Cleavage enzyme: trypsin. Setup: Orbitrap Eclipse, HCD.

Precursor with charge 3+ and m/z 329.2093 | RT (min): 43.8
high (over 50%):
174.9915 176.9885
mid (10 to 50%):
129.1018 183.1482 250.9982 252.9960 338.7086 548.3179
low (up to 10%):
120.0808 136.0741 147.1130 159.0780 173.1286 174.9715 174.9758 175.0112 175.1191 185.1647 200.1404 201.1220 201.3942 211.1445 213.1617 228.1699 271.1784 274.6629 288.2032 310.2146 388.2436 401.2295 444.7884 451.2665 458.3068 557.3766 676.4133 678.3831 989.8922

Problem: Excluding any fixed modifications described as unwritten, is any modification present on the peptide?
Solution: No, nothing to report.

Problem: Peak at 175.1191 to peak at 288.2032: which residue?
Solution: The two peaks differ by 113.0841; this matches leucine or isoleucine (L/I), residue mass 113.0841.

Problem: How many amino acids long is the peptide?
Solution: 8 amino acid residues.

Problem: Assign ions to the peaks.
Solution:
m/z 175.12: y1 +R
m/z 288.20: y2 +L
m/z 451.27: y3 +Y
m/z 548.32: y4 +P
m/z 274.66: y4++
m/z 676.41: y5 +K
m/z 338.71: y5++
m/z 388.24: y6++ +V
m/z 444.79: y7++ +L
m/z 211.14: b2 +PL
m/z 310.21: b3 +V
m/z 271.18: y2-NH3
m/z 183.15: a2
m/z 136.07: imm(Y)

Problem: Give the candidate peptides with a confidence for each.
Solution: PLVKPYLR
How sure: near certain
Also possible: none close

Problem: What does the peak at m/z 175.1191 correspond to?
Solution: m/z 175.1191 is due to y1, that is, the last residue (R), charge 1+.

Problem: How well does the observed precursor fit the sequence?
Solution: Computed m/z 329.2113, giving -6.0 ppm error.